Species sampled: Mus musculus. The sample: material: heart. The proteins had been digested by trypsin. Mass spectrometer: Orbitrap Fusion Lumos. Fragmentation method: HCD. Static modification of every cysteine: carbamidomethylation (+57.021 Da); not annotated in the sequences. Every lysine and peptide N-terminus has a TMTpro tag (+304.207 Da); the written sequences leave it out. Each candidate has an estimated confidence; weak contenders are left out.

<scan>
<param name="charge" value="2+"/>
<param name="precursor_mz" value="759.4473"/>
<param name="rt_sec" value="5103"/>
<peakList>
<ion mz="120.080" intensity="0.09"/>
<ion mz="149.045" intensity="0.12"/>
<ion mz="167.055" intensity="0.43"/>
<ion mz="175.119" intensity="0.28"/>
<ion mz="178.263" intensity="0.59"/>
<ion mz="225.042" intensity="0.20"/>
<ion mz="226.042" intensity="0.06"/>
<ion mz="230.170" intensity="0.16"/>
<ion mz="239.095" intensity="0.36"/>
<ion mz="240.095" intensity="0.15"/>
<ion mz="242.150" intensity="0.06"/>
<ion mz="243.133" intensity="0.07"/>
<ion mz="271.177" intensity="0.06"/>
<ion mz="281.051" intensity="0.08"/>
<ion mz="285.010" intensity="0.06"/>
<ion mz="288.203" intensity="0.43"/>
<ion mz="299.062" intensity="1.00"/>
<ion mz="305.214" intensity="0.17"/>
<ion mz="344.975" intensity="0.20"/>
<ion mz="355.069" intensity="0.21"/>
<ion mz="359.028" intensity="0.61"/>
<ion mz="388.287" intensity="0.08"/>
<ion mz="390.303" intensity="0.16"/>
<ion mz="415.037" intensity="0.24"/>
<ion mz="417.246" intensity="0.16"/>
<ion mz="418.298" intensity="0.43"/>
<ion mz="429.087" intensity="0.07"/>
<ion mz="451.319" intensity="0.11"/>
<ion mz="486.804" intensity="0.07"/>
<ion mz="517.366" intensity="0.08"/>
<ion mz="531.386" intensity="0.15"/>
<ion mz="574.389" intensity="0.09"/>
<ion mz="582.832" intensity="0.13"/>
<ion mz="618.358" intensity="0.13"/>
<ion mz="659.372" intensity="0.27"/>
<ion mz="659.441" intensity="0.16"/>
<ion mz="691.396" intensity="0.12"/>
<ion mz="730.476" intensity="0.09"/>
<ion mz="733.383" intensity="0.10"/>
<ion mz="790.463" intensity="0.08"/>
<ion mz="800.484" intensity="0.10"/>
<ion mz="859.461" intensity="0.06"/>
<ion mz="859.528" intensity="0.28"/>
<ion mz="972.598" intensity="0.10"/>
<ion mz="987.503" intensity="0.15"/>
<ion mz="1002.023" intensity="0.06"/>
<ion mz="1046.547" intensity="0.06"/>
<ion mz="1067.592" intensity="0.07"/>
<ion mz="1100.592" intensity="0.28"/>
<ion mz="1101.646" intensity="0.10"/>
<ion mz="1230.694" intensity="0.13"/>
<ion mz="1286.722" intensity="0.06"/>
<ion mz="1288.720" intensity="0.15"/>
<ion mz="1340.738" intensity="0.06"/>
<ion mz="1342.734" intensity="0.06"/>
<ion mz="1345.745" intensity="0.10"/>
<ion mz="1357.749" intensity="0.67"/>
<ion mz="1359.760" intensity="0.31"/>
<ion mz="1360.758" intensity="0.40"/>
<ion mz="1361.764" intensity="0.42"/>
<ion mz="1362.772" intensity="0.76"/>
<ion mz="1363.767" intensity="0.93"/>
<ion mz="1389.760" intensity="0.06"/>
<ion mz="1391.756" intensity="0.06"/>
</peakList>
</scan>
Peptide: LLQAEIEELR
Confidence: possible, 50%
Lower-ranked matches: LLQAELEELR (possible, 50%)
The sequence fits with Ile and with Leu.
Fragment annotation for the leading candidate:
175.119 y1
271.177 y2-NH3
288.203 y2
305.214 whole tag
390.303 a1
417.246 y3
418.298 b1
531.386 b2
659.372 y5
659.441 b3
730.476 b4
859.461 y7
859.528 b5
972.598 b6
987.503 y8
1100.592 y9
1101.646 b7
1230.694 b8